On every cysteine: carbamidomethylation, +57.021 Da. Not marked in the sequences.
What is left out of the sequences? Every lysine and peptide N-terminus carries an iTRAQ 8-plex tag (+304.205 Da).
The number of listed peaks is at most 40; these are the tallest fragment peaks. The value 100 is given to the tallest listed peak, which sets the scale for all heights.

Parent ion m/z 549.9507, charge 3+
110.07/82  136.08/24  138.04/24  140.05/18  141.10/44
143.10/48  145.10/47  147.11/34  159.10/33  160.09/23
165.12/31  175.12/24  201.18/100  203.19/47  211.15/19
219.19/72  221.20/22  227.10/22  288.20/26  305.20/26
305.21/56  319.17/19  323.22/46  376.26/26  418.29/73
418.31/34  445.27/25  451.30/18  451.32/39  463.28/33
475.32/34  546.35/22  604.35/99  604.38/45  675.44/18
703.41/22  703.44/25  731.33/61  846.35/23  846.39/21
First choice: IGEVVDGPEESGR (very high, 99%)
Monoisotopic mass: 1646.8418 Da
Precursor error: -7.0 ppm
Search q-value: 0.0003
Protein: Phospholipase A-2-activating protein (Ahy_B03g068150, A0A445A8S8)
Location: 429-441
Species: Arachis hypogaea
Labelled peaks: y3^2 (160.09), y1 (175.12), y3 (319.17), b1 (418.29), b2 (475.32), a4 (675.44), b4 (703.44), y7 (731.33), y8 (846.35)

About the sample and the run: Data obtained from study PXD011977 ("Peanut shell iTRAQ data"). The sample was taken from Arachis hypogaea. The proteins were cleaved with trypsin. Data acquired on TripleTOF 5600.